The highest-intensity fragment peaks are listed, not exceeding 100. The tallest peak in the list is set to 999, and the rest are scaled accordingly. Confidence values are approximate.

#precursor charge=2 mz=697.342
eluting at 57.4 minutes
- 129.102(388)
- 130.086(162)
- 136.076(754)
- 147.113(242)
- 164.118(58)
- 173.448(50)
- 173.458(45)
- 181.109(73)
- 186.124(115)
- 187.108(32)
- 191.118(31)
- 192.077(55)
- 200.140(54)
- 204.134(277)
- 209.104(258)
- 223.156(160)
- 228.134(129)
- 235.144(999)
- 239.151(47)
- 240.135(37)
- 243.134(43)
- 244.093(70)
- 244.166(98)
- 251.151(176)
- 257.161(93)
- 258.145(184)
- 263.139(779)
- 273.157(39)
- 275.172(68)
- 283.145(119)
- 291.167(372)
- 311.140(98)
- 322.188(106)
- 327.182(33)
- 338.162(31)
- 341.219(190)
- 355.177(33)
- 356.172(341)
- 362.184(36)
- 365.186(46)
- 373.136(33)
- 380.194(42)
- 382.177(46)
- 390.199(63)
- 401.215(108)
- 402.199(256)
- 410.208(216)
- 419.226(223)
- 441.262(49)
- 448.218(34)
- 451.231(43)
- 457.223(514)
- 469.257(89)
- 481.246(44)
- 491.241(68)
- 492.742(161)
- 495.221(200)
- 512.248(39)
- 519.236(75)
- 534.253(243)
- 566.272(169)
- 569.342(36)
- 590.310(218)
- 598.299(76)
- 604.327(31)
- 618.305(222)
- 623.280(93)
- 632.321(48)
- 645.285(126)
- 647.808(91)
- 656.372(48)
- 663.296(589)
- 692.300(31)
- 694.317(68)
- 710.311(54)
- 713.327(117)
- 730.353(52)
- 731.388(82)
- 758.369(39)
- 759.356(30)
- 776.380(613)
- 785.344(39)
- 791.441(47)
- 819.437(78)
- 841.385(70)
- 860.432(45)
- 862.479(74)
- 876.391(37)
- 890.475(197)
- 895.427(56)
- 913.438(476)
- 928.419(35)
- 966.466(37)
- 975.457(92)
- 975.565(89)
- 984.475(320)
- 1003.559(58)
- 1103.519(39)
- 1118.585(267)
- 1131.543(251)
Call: VYFAHIEDQSGK, very high
Modified residues: none
Formula: C63H92N16O20
Calculated monoisotopic mass: 1392.6674 Da
Organism: Fusobacterium nucleatum
Observed mass: 1392.669 Da
Stretches of unproven order: none
Ions assigned: 235.144 is a2, 263.139 is b2, 136.076 is immonium Y, 776.380 is y7, 663.296 is y6, 457.223 is y8++, 913.438 is y8, 129.102 is y1-H2O, 291.167 is y3, 356.172 is int FAH, 984.475 is y9, 204.134 is y2, 209.104 is int AH, 402.199 is y4-NH3, 1131.543 is y10, 534.253 is y5, 147.113 is y1, 419.226 is y4, 618.305 is b5, 590.310 is a5, 410.208 is b3, 495.221 is int HIED, 251.151 is int HI, 566.272 is y10++, 130.086 is y1-NH3, 492.742 is y9++, 223.156 is int HI-CO, 645.285 is y6-H2O, 283.145 is int YF-CO, 186.124 is y2-H2O, 401.215 is y4-H2O, 322.188 is int AHI, 311.140 is int YF, 975.457 is b8, 647.808 is y11++, 469.257 is int FAHI, 731.388 is b6, 519.236 is int YFAH, 181.109 is int AH-CO, 244.093 is int DQ, 895.427 is y8-H2O, 382.177 is int YFA, 860.432 is b7, 481.246 is b4, 243.134 is int IE, 451.231 is int AHIE, 380.194 is int HIE, 758.369 is y7-H2O, 273.157 is y3-H2O, 1103.519 is b9, 966.466 is y9-H2O, 362.184 is int HIE-H2O, 448.218 is y8-H2O++, 373.136 is int EDQ, 187.108 is y2-NH3, 759.356 is y7-NH3

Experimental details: Taxon: Fusobacterium nucleatum subsp. nucleatum ATCC 23726. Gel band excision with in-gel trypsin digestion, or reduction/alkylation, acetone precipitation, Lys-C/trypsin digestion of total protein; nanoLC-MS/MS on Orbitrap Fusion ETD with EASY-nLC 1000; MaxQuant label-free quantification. Recorded for this sample: strain: ATCC 23726; material: cells; genome: NZ_CP028109.1. Digested with trypsin. Spectra were recorded on Orbitrap Fusion using HCD fragmentation.